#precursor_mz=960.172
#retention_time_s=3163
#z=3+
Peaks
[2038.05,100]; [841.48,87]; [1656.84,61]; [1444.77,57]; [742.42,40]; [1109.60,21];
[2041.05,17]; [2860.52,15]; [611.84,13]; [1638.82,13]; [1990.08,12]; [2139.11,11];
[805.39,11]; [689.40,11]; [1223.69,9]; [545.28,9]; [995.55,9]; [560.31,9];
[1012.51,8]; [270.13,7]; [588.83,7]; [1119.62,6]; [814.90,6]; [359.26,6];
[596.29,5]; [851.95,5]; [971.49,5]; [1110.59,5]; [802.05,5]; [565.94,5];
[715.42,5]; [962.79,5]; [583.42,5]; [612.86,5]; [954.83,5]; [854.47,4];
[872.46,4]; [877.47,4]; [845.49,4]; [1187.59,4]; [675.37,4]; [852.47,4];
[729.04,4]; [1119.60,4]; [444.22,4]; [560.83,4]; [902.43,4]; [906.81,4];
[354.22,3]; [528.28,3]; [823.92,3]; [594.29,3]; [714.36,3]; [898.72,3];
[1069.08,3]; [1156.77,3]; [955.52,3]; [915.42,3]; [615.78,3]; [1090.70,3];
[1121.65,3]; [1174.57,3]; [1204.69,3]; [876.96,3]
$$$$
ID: VPPYSVVVPGNLPDPNGGPGLYC[Carbamidomethyl]AVIVK [0.90]
Mods: carbamidomethylation on C23
Theoretical neutral mass: 2877.5099 Da
Explained intensity: 64%
Backbone bonds with an ion: 11 of 27
Organism: Caulobacter vibrioides
Precursor neutral mass: 2877.494 Da
Stretches of unproven order: V1-V7, P9-G10, P13-D14, P15-G17, P19-L21, C23-V25, I26-K28
Peak labels: 359.26 = y3 | 560.31 = y10++ | 588.83 = y11++ | 594.29 = int. PGNLPD | 689.40 = y6 | 742.42 = b7 | 841.48 = b8 | 852.47 = y7 | 876.96 = y17-NH3++ | 877.47 = y17-NH3++ isotope | 995.55 = b10 | 1069.08 = y21++ | 1109.60 = b11 | 1119.62 = y10 | 1204.69 = b12-H2O | 1444.77 = y14 | 1638.82 = y16-H2O | 1656.84 = y16 | 2038.05 = y20

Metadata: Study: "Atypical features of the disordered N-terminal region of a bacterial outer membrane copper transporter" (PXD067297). The sample originates from Caulobacter vibrioides NA1000. Conditions of this sample: strain: NA1000; medium: PYE. The proteins were cleaved with trypsin. The instrument in this experiment was timsTOF Pro.